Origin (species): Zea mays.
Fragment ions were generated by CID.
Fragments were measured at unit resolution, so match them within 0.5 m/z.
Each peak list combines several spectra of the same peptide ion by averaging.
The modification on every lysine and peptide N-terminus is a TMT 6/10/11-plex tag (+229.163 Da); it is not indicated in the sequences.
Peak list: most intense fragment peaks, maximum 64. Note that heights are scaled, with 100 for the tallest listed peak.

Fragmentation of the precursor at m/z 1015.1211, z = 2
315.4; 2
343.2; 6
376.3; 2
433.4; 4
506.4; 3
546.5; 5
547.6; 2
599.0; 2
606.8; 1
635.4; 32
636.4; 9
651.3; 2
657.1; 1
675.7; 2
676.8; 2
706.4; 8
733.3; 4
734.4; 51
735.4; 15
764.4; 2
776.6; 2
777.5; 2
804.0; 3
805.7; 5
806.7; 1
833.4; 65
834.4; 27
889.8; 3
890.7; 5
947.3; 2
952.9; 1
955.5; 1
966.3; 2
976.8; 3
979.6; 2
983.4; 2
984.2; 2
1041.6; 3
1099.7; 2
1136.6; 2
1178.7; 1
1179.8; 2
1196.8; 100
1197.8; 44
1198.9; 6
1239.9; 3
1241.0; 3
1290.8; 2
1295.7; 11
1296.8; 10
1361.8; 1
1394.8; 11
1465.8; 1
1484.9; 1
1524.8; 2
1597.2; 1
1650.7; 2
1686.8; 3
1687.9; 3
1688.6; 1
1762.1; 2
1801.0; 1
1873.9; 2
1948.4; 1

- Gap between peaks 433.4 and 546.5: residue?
  Taking the difference yields 113.1, in agreement with leucine or isoleucine (L/I), residue mass 113.1.

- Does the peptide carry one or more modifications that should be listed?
  No, there is none to report.

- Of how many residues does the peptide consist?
  Residues: 14.

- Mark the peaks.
  343.2 b1
376.3 y1
433.4 y2
506.4 b2
546.5 y3
547.6 y3 isotope
599.0 y9++
635.4 b3
636.4 b3 isotope
706.4 a4
734.4 b4
735.4 b4 isotope
805.7 a5
833.4 b5
834.4 b5 isotope
889.8 y6
1196.8 y9
1197.8 y9 isotope
1295.7 y10
1296.8 y10 isotope
1394.8 y11
1686.8 y13
1687.9 y13 isotope

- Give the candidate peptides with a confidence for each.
  LYEVVPPILTELGK
Chance of being right: 0.99

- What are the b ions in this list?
  b1, b2, b3, b4 and b5.

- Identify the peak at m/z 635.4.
  m/z 635.4 is due to b3, that is, the first 3 residues (LYE), charge 1+.

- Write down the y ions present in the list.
  y1, y2, y3, y6, y9, y10, y11 and y13.